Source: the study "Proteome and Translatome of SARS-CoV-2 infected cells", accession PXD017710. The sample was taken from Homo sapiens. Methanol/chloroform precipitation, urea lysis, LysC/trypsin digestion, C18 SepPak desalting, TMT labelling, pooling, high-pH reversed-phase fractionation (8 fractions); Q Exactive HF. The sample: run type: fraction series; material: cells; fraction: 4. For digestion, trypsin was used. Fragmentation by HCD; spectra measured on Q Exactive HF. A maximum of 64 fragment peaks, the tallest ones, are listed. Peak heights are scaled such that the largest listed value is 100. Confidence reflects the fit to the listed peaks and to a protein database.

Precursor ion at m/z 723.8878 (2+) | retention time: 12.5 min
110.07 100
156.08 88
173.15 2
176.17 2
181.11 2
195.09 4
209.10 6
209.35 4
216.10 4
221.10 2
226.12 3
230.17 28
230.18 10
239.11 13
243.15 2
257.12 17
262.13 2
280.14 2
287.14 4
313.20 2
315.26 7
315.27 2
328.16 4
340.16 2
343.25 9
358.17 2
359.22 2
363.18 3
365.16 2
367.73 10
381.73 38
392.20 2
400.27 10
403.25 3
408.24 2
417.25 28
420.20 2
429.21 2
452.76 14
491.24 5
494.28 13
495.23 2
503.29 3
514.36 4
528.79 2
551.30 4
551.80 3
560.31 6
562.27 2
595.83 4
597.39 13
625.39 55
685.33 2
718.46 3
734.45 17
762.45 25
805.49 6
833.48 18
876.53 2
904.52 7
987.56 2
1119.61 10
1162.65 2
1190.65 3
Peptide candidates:
  [+229.1629]-IGPQHAATNATH (prob. 99%)
Mods: a TMT 6/10/11-plex tag on the N-terminus | Chemical formula: C59[13C]4H100N19[15N]O19 | Monoisotopic mass: 1445.7578 Da | Precursor error: +2.2 ppm | Intensity explained: 83% | Backbone bonds with an ion: 10 of 11 | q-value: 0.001 | From protein: Ras-related protein Rab-2A (RAB2A, P61019) | Species: Homo sapiens | Neutral mass: 1445.761 Da | Specificity: one end was not made by the enzyme
Marked peaks: 110.07 imm(H), 156.08 y1, 625.39 b4, 417.25 b6^2, 230.17 intact tag, 762.45 b5, 833.48 b6, 734.45 a5, 257.12 y2, 452.76 b7^2, 597.39 a4, 494.28 b8-H2O^2, 239.11 y2-H2O, 1119.61 b9, 400.27 b2, 343.25 b1, 315.26 a1, 904.52 b7, 560.31 b9^2, 805.49 a6, 209.10 internal-HA, 328.16 y3, 287.14 internal-ATN, 216.10 internal-TN, 551.30 b9-H2O^2, 595.83 b10^2, 503.29 b8^2, 1190.65 b10, 363.18 internal-PQH, 226.12 internal-PQ, 551.80 b9-NH3^2, 876.53 a7, 280.14 internal-HAA, 685.33 y7, 420.20 internal-GPQH, 358.17 internal-AATN, 408.24 b6-H2O^2, 987.56 b8-H2O, 181.11 internal-HA-CO, 1162.65 a10